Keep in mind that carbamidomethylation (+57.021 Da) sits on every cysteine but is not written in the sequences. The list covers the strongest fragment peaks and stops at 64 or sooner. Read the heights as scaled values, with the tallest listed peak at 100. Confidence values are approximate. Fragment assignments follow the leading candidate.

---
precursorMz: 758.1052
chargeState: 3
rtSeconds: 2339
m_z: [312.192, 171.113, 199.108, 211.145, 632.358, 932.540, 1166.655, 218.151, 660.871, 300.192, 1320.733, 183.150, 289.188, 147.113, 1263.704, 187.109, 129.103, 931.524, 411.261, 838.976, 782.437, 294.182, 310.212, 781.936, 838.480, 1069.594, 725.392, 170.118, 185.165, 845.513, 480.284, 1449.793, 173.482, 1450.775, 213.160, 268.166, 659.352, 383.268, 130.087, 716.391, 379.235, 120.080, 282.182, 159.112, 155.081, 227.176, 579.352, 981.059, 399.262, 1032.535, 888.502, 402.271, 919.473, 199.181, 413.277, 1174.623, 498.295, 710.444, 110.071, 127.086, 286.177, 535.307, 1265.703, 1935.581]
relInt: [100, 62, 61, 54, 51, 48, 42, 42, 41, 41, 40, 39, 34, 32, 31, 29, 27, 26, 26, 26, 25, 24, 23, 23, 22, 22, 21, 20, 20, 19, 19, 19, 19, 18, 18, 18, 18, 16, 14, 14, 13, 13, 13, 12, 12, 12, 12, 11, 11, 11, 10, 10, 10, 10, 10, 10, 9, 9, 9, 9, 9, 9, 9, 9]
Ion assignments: y1 at 147.113, y2 at 218.151, y3 at 289.188, y4 at 402.271, y8 at 845.513, y9 at 932.540, y10 at 1069.594, y10^2 at 535.307, y11 at 1166.655, y12 at 1263.704, y12^2 at 632.358, y13 at 1320.733, y13^2 at 660.871, y14^2 at 725.392, y15^2 at 781.936, y16^2 at 838.480, y18^2 at 931.524, y19^2 at 981.059, b2 at 199.108, b3 at 312.192, b4 at 411.261, b5 at 498.295, b7 at 710.444, y1-H2O at 129.103, y1-NH3 at 130.087, y14-H2O^2 at 716.391, b3-H2O at 294.182, b5-H2O at 480.284, b6-H2O at 579.352, a2 at 171.113, a4 at 383.268, internal GP-CO at 127.086, internal GP at 155.081, internal VS-CO at 159.112, internal PL-CO at 183.150, internal LV-CO at 185.165, internal VS at 187.109, internal LL-CO at 199.181, internal PL at 211.145, internal LV at 213.160, internal LL at 227.176, internal VSV-H2O at 268.166, internal LVS-H2O at 282.182, internal VSV at 286.177, internal LVS at 300.192, internal PLV at 310.212, internal LVSV at 399.262, internal SVLL at 413.277, imm. H at 110.071, y15^2 13C at 782.437, y16^2 13C at 838.976
Proposed peptide: TPLVSVLLEGPPHSGK[+86.0368]TALAAK (0.80)

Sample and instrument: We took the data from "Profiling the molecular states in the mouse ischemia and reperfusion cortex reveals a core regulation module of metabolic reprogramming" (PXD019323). The sample was prepared from Mus musculus. Digestion enzyme: trypsin. Spectra were recorded on Q Exactive Plus using HCD fragmentation.